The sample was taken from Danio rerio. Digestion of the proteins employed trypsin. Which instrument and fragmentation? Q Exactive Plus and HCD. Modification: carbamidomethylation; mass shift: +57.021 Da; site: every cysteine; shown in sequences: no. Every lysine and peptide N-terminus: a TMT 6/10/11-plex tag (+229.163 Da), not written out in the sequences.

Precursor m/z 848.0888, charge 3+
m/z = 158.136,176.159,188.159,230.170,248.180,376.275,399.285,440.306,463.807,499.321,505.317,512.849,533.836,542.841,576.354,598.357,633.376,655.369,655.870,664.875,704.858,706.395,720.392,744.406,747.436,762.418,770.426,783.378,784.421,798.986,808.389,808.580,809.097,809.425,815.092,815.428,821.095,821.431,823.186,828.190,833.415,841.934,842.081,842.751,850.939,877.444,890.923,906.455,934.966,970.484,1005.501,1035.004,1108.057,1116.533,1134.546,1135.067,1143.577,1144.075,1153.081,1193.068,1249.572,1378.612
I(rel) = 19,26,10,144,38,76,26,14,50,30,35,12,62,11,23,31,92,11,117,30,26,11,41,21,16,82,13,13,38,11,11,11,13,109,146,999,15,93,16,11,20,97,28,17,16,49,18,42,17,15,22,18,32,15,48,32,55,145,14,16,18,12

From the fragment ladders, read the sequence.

Since the precursor at m/z 848.0888 has charge 3+, its neutral mass is 2541.245 Da.

y series, C-terminal end first, starting from the mass of water plus a proton (19.018):
y1 376.275: +357.257 = K(+229.16)
y2 505.317: +129.042 = E
y3 576.354: +71.037 = A
y4 633.376: +57.022 = G
y5 762.418: +129.042 = E
y6 877.444: +115.026 = D
y7 1005.501: +128.057 = Q
y8 1134.546: +129.045 = E
y9 1249.572: +115.026 = D
y10 1378.612: +129.040 = E
From the final y ion to the full peptide (MH+): 1163.64 = an open gap

What the steps support is [1163.64 Da]EDEQDEGAEK; they leave the rest open.

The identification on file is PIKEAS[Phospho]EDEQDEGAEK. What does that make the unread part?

[TMT6plex]-PIK[TMT6plex]EAS[Phospho] accounts for the 1163.64 gap (calc. 1163.636).
Whole peptide: calculated 2541.246 Da, measured 2541.245.

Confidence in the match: confident, 99%
Explained peaks: 230.170: tag ion; 376.275: y1; 399.285: b3^2+; 440.306: b2; 463.807: b4^2+; 499.321: b5^2+; 505.317: y2; 533.836: b6-H3PO4^2+; 576.354: y3; 598.357: b7-H3PO4^2+; 633.376: y4; 655.870: b8-H3PO4^2+; 704.858: b8^2+; 720.392: b9-H3PO4^2+; 744.406: y5-H2O; 762.418: y5; 784.421: b10-H3PO4^2+; 815.428: precursor-H3PO4^3+; 833.415: b10^2+; 841.934: b11-H3PO4^2+; 842.081: precursor-H2O^3+; 877.444: y6; 890.923: b11^2+; 906.455: b12-H3PO4^2+; 934.966: b13-H3PO4^2+; 970.484: b14-H3PO4^2+; 1005.501: y7; 1035.004: b15-H3PO4^2+; 1116.533: y8-H2O; 1134.546: y8; 1249.572: y9; 1378.612: y10